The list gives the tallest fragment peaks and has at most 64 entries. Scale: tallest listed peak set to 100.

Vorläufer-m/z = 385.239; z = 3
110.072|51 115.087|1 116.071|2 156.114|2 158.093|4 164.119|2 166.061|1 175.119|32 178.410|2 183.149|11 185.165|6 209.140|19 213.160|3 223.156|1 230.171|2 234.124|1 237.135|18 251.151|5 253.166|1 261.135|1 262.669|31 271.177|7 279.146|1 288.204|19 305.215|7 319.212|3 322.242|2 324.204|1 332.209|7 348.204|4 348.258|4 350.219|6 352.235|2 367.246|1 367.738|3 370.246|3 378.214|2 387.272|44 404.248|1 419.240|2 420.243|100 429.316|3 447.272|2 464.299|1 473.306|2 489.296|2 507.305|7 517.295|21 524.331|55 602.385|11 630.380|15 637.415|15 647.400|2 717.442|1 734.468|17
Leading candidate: [TMTpro]-DPLHVLR (confidence 99%)
Molecular formula: C46[13C]7H89N13[15N]2O13
Calculated monoisotopic mass: 1152.6940 Da
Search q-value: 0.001
From protein: Extracellular matrix organizing protein FRAS1 (FRAS1, Q86XX4)
Position in protein: 533-539
Species: Homo sapiens
Observed mass: 1152.695 Da
Residues whose order the peaks leave open: none
Explained peaks:
- b(1), 420.243
- y(4), 524.331
- imm(H), 110.072
- y(3), 387.272
- y(1), 175.119
- y(4)^2, 262.669
- b(2), 517.295
- internal HV-CO, 209.140
- y(2), 288.204
- internal HV, 237.135
- y(6), 734.468
- b(3), 630.380
- y(5), 637.415
- a(3), 602.385
- tag ion, 305.215
- y(2)-NH3, 271.177
- y(4)-NH3, 507.305
- internal LHV, 350.219
- internal VL-CO, 185.165
- internal LH, 251.151
- internal PLH, 348.204
- y(1)-NH3, 158.093
- y(3)-NH3, 370.246
- internal VL, 213.160
- y(5)^2, 319.212
- y(6)^2, 367.738
- a(2), 489.296
- internal PLHV, 447.272
- y(6)-NH3, 717.442
- internal LH-CO, 223.156

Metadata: Sample source (organism): Homo sapiens. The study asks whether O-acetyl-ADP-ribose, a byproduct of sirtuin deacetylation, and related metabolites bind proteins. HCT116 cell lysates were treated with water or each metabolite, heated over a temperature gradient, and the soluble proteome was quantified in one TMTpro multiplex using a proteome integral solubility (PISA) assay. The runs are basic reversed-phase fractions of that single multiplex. Conditions of this sample: strain: HCT116; material: cell lysate; extract: soluble fraction after 48-58 °C heat gradient; multiplexed treatments: water control, O-acetyl-ADP-ribose, ADP-ribose, nicotinamide, NAD, AMP (1 mM each). For digestion, trypsin was used. Peptides were fragmented with HCD and the spectra were recorded on Orbitrap Fusion Lumos.